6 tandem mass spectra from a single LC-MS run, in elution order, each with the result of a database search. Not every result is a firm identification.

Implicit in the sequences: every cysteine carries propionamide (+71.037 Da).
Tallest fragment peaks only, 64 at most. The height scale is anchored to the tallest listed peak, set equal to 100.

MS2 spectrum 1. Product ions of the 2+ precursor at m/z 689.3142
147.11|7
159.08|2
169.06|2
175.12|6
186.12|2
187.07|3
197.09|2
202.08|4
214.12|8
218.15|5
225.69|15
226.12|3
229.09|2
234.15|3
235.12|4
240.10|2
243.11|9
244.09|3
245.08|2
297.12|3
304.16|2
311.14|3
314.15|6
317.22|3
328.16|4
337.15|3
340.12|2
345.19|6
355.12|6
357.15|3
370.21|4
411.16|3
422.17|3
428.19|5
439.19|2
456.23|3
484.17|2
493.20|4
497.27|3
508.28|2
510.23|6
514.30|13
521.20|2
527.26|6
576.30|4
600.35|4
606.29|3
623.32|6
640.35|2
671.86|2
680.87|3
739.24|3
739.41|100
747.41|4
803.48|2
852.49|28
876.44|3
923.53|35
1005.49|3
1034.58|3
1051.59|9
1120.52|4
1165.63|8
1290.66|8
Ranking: {"EGADEEEW(+15.99)VVAK": "40%"}
Ions assigned: 147.11 y1, 355.12 b4-H2O, 218.15 y2, 747.41 y6, 1120.52 y9, 876.44 y7, 1005.49 y8, 187.07 b2, 317.22 y3, 240.10 b3-H2O, 484.17 b5-H2O, 169.06 b2-H2O, 159.08 a2

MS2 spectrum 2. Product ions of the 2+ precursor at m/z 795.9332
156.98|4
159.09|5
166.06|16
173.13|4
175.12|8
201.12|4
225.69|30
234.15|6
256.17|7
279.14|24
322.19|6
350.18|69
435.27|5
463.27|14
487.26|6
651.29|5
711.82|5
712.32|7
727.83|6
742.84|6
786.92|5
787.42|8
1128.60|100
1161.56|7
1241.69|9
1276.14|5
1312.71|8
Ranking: {"(+27.99)-HLAIPATQQLTVDR": "40%"}
Ions assigned: 1128.60 y10, 350.18 b3, 279.14 b2, 166.06 b1, 463.27 b4, 1241.69 y11, 787.42 p-NH3(2+), 175.12 y1, 1312.71 y12, 322.19 a3, 786.92 p-H2O(2+), 435.27 a4, 173.13 int(TV-CO), 201.12 int(TV)

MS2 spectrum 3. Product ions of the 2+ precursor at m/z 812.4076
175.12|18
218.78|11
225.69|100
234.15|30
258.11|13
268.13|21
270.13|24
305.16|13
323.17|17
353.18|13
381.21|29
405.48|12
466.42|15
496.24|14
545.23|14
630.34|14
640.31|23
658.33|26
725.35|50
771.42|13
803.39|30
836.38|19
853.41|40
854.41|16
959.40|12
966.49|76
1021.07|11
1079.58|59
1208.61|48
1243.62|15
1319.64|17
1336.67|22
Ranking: {"(+27.99)-KMQELLQTQDFSK": "90%"}
Formula: C70H114N18O24S
Order not shown by the fragments: K1-M2, T8-Q9, S12-K13
Ions assigned: 966.49 y8, 1079.58 y9, 725.35 y6, 1208.61 y10, 853.41 y7, 234.15 y2, 803.39 p-H2O(2+), 381.21 y3, 658.33 b5, 270.13 b2-H2O, 640.31 b5-H2O, 1336.67 y11, 836.38 y7-NH3, 1319.64 y11-NH3, 1243.62 b10, 545.23 b4, 496.24 y4, 771.42 b6, 258.11 int(QE)

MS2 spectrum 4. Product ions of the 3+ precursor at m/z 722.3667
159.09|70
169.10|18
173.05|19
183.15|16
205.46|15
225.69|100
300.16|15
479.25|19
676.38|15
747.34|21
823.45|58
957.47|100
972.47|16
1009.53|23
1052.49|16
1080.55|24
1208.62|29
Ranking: {"RVYIGSFWAQPLQNTDNR": "90%"}
Formula: C97H145N29O28
Order not shown by the fragments: R1-S6, P11-L12, Q13-R18
Ions assigned: 957.47 y8, 159.09 imm W, 823.45 b7, 1208.62 b10, 1080.55 b9, 1009.53 b8, 747.34 y6, 479.25 y8(2+), 676.38 b6

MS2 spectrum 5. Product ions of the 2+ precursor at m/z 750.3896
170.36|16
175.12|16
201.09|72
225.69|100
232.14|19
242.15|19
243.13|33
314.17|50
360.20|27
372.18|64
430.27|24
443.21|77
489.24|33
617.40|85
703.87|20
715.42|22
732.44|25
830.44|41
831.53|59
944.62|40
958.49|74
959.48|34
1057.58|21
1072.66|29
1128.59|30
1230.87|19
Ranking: {"(+27.99)-TLEAVQDLLEQGR": "85%"}
Formula: C63H106N18O24
Order not shown by the fragments: T1-L2
Ions assigned: 443.21 b4, 958.49 y8, 201.09 int(EA), 372.18 b3, 314.17 int(LEA), 830.44 y7, 243.13 b2, 489.24 y4, 1128.59 y10, 360.20 y3, 715.42 y6, 1057.58 y9, 232.14 y2, 175.12 y1

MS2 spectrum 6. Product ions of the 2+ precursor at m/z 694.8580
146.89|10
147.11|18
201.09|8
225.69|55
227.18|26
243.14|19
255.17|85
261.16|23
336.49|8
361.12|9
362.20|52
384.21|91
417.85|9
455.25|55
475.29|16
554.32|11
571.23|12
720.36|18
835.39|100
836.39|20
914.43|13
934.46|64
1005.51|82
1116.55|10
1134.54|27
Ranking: {"(+27.99)-LIEAVDNMLTNK": "90%"}
Formula: C59H101N15O21S
Order not shown by the fragments: L1-I2, N7-M8
Ions assigned: 835.39 y7, 384.21 b3, 255.17 b2, 1005.51 y9, 934.46 y8, 455.25 b4, 362.20 y3, 1134.54 y10, 227.18 a2, 261.16 y2, 243.14 int(IE), 720.36 y6, 147.11 y1, 475.29 y4, 914.43 b8, 554.32 b5, 1116.55 y10-H2O, 361.12 int(DNM), 201.09 int(EA)

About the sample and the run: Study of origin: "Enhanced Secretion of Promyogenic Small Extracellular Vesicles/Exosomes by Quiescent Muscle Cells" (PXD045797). Species sampled: Mus musculus. Experimental condition: strain: C2C12A2 myoblast subclone; material: small extracellular vesicles (exosomes) from culture supernatant; extract: ultracentrifugation exosome pellet, SDS-PAGE in-gel trypsin digest. The protease here was trypsin. Note that the data were acquired on Orbitrap Exploris 240 with HCD fragmentation.